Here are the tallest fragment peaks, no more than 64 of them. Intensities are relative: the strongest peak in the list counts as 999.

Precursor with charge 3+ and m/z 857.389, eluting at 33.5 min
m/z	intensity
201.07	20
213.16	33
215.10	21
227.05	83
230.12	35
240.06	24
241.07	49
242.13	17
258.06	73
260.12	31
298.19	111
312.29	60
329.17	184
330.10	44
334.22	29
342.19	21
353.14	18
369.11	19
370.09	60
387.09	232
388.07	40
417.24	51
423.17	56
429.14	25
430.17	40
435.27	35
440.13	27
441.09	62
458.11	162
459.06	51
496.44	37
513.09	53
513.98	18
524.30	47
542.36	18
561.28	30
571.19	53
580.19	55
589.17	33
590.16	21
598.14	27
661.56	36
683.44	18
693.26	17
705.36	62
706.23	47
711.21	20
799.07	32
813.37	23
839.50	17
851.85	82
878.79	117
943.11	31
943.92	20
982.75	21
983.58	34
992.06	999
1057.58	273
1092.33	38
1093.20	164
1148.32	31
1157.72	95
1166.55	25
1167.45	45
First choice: C[Carbamidomethyl]PEAMPEC[Carbamidomethyl]GESRPQLQEIEPGR
Confidence in the match: 98%
Alternative assignments: -
Modified residues: carbamidomethylation on C1 and carbamidomethylation on C8
Elemental formula: C104H168N32O38S3
Intensity explained: 24%
Protein match: Putative oligopeptide transport ATP-binding protein YkfD (ykfD, C0SP98)
Position in protein: 291-312
Taxon: Bacillus subtilis
Interpreted peaks: 387.09 = b3 | 329.17 = y3 | 458.11 = b4 or y4 | 878.79 = y15(2+) | 258.06 = b2 | 705.36 = y12(2+) | 388.07 = b3 13C | 430.17 = a4 | 589.17 = b5 | 943.11 = y16(2+) | 1166.55 = y10 | 240.06 = b2-H2O | 215.10 = y2-NH3

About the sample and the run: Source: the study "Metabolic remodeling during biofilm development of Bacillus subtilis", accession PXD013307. Biological source: Bacillus subtilis subsp. subtilis NCIB 3610 = ATCC 6051 = DSM 10. Sample details: strain: NCIB 3610; material: pellicle biofilm cells; time: 32 h. Enzyme: trypsin. Tandem mass spectra were obtained by HCD. Fragment m/z values are accurate only to about 0.5.